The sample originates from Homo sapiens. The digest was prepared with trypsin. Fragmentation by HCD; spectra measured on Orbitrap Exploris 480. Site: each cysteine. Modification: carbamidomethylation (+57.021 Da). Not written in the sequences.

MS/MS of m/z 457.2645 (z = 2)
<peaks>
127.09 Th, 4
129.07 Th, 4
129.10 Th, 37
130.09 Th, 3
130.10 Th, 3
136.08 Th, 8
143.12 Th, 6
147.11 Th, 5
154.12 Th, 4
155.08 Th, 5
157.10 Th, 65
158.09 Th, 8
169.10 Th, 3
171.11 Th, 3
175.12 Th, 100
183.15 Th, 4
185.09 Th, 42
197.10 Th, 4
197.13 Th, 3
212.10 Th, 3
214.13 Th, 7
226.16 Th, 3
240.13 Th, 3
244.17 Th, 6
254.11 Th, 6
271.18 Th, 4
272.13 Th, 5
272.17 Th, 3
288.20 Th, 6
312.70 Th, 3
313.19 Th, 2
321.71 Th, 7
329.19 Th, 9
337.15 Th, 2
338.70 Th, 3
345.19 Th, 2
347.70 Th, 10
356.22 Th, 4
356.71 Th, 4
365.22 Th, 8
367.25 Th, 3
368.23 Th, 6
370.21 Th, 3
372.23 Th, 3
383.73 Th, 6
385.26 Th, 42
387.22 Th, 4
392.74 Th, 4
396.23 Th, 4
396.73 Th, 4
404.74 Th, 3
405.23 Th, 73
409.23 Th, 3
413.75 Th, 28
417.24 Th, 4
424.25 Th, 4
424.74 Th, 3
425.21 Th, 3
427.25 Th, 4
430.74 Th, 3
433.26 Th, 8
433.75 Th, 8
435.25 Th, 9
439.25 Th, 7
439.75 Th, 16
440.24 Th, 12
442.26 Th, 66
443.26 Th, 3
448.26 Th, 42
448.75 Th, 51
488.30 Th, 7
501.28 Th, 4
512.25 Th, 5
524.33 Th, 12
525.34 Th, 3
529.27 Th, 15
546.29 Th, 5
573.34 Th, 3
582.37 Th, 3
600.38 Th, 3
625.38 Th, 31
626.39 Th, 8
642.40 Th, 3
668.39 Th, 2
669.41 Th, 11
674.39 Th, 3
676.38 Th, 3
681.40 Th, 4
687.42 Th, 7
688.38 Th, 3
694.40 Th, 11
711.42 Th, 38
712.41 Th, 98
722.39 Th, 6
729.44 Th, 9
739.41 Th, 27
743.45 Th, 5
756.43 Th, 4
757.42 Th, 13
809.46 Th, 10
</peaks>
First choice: SPSTRPIR - 99%
Theoretical neutral mass: 912.5141 Da
Precursor error: +0.4 ppm
Intensity explained: 64%
Backbone bonds with an ion: 7 of 7
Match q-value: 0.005
Protein: Serine/arginine repetitive matrix protein 1 (SRRM1, Q8IYB3)
Neutral mass: 912.514 Da
Order taken from the database: none
Annotated peaks: 175.12 [y1] | 712.41 [y6-NH3] | 405.23 [y7-NH3(2+)] | 157.10 [a2] | 448.75 [precursor-NH3(2+)] | 448.26 [precursor-H2O(2+)] | 385.26 [y3] | 185.09 [b2] | 711.42 [a7] | 625.38 [y5-NH3] | 413.75 [y7(2+)] | 739.41 [b7] | 529.27 [b5] | 524.33 [y4-NH3] | 809.46 [y7-NH3] | 729.44 [y6] | 158.09 [y1-NH3] | 365.22 [y6(2+)] | 321.71 [y5(2+)] | 368.23 [y3-NH3] | 288.20 [y2] | 254.11 [b3-H2O] | 512.25 [b5-NH3] | 272.13 [b3] | 356.71 [y6-NH3(2+)] | 356.22 [y6-H2O(2+)] | 271.18 [y4(2+)] | 367.25 [y3-H2O] | 370.21 [b7(2+)] | 312.70 [y5-H2O(2+)] | 404.74 [y7-H2O(2+)] | 642.40 [y5] | 345.19 [internal STR] | 313.19 [y5-NH3(2+)]